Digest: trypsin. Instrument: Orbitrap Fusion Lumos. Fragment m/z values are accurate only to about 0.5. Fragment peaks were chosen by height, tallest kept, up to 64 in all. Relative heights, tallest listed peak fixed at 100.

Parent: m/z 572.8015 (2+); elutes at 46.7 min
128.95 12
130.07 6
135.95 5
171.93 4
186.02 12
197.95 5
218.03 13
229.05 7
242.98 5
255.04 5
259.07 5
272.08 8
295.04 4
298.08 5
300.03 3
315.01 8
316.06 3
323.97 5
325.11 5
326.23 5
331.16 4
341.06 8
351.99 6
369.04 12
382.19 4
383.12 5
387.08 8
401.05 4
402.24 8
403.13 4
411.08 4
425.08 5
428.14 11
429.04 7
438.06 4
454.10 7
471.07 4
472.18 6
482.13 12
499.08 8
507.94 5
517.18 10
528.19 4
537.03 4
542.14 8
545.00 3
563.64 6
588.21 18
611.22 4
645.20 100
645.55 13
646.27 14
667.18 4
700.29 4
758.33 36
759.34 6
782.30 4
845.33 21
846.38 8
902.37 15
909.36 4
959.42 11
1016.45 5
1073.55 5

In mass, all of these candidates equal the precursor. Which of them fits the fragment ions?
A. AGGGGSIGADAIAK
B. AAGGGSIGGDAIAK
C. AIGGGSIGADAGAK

A fits best.

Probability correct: 99%
Assignments:
b2: 128.95
b3: 186.02
y2: 218.03
b4: 242.98
a5: 272.08
b5: 300.03
y3: 331.16
b6-H2O: 369.04
b6: 387.08
y4: 402.24
a7: 472.18
b7-H2O: 482.13
y5-H2O: 499.08
y5: 517.18
parent-H2O^2: 563.64
y6: 588.21
y7: 645.20
y8: 758.33
y8 isotope: 759.34
y9: 845.33
y9 isotope: 846.38
y10: 902.37
b12-H2O: 909.36
y11: 959.42
y12: 1016.45
y13: 1073.55